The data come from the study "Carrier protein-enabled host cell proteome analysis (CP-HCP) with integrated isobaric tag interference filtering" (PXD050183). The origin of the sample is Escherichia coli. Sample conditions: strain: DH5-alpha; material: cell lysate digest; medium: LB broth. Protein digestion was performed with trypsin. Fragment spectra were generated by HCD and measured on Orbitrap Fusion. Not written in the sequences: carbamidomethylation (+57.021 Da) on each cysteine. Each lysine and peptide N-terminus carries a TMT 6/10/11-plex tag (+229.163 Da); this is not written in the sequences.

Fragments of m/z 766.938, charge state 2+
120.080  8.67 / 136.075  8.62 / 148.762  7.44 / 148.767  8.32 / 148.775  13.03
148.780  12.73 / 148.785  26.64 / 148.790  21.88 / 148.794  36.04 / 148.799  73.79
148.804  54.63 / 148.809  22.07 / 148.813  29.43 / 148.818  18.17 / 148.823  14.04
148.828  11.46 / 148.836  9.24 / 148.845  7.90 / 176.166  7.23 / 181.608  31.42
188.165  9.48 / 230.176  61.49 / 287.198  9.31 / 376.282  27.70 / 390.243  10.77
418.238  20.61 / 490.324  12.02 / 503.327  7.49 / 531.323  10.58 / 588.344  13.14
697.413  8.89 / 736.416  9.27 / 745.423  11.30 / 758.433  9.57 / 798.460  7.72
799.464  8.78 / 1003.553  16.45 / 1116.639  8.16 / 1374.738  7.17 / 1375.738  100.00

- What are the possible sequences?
  GMLGFTGTYK (confident, 99%)

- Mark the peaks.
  {"376.282": "y1 +K", "697.413": "y4 +GTY", "798.460": "y5 +T", "287.198": "b1 +G", "418.238": "b2 +M", "531.323": "b3 +L", "588.344": "b4 +G", "390.243": "a2", "503.327": "a3", "758.433": "prec-NH3²⁺", "120.080": "immonium F", "136.075": "immonium Y"}

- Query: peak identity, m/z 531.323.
  m/z 531.323 is labelled b3, which refers to the first 3 residues (GML), charge 1+.